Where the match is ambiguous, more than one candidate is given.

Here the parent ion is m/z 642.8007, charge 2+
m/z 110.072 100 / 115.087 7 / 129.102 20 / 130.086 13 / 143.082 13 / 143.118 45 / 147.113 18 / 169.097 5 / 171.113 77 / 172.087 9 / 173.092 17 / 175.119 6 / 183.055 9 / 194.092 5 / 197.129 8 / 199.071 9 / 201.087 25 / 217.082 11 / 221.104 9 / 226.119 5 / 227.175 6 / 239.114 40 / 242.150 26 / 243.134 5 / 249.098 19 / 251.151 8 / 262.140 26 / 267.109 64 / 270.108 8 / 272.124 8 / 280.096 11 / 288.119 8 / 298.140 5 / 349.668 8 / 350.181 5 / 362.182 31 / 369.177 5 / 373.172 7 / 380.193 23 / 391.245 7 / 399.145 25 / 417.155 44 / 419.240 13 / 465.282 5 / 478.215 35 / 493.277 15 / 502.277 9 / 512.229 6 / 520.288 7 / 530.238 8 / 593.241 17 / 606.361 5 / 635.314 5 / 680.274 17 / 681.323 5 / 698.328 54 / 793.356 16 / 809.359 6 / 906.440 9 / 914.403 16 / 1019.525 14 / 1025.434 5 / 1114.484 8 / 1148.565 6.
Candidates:
#1 VAAESEPALHTC[Carbamidomethyl] | high, 99%
Modified residues: carbamidomethylation on C12
Monoisotopic mass: 1283.5816 Da
Mass error: +4.1 ppm
Matched intensity: 59%
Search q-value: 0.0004
Source protein: Myosin heavy chain 95F isoform X1 (LOC118268178, A0A9R0D2Z9)
Organism: Spodoptera frugiperda
Cleavage: one end was not made by the enzyme
Residues the ladder does not order: V1-A2, S5-E6, P7-A8, T11-C12
Annotation:
immonium H	110.072
int(AA-CO)	115.087
int(AA)	143.082
a2	143.118
int(PA)	169.097
b2	171.113
int(AE-CO)	173.092
int(ES-H2O)	199.071
int(AE)	201.087
int(ES)	217.082
int(HT-H2O)	221.104
int(HT)	239.114
b3	242.150
int(LH)	251.151
int(AES-H2O)	270.108
int(AAE)	272.124
y2	280.096
int(AES)	288.119
int(EPA)	298.140
y6(2+)	349.668
y3-H2O	399.145
y3	417.155
int(PALH)	419.240
y4-H2O	512.229
int(PALHT)	520.288
y4	530.238
y6	698.328
y7-H2O	809.359
y8	914.403
y9-H2O	1025.434
y10	1114.484

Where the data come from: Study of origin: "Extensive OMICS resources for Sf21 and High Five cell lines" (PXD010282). Organisms in this study: Spodoptera frugiperda and Trichoplusia ni. Recorded for this sample: strain: Sf21; material: cells; extract: tryptic peptides, high pH reversed-phase prefractionated; method: MaxQuant Andromeda peak list, HCD FTMS. Digestion was done with trypsin. Multiply charged fragments may be listed at their singly charged m/z, since the data were charge-deconvoluted.